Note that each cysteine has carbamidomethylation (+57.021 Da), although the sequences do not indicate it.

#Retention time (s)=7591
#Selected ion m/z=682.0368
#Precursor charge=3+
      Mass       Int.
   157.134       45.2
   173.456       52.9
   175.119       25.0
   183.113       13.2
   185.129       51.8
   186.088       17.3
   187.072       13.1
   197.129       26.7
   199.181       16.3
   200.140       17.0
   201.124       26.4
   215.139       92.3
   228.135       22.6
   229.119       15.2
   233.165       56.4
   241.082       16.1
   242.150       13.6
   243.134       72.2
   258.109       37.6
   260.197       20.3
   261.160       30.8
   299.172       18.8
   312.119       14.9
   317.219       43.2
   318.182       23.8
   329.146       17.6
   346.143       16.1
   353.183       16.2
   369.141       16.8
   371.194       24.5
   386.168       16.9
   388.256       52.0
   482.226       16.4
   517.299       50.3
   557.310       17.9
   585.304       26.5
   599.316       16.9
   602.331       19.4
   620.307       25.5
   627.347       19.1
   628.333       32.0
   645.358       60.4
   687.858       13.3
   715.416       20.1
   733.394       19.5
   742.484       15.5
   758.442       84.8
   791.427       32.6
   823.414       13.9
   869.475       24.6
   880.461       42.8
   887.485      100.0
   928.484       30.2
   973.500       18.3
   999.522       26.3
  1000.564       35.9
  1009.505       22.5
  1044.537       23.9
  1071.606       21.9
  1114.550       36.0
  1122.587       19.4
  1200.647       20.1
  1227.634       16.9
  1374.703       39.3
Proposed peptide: LFGVANLEEAIELQEAGIK, 99%
Modified residues: none
Theoretical neutral mass: 2043.0888 Da
Error: -0.1 ppm
From protein: Alanine racemase (alr, Q8RGA2)
Location: 55-73
Species: Fusobacterium nucleatum
Observed mass: 2043.089 Da
Fragment matches: 887.485 -> y8; 215.139 -> internal-LE-CO; 758.442 -> y7; 243.134 -> internal-LE; 645.358 -> y6; 233.165 -> a2; 388.256 -> y4; 185.129 -> internal-AI; 517.299 -> y5; 157.134 -> internal-AI-CO; 317.219 -> y3; 258.109 -> internal-QE; 1000.564 -> y9; 628.333 -> y6-NH3; 261.160 -> b2; 585.304 -> b6-NH3; 869.475 -> y8-H2O; 371.194 -> internal-ELQ; 1044.537 -> b10; 318.182 -> b3; 228.135 -> internal-NL; 1071.606 -> y10; 260.197 -> y2; 715.416 -> b7; 1200.647 -> y11; 602.331 -> b6; 627.347 -> y6-H2O; 299.172 -> internal-ANL; 973.500 -> b9; 329.146 -> internal-QEA; 186.088 -> internal-AN; 200.140 -> internal-NL-CO; 386.168 -> internal-QEAG; 353.183 -> internal-ELQ-H2O; 242.150 -> internal-LQ

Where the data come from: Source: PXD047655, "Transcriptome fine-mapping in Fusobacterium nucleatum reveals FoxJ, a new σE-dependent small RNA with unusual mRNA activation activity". The sample originates from Fusobacterium nucleatum subsp. nucleatum ATCC 23726. The sample: strain: ATCC 23726; material: cells; genome: NZ_CP028109.1. The peptides result from digestion with trypsin. Instrument = Orbitrap Fusion; fragmentation = HCD.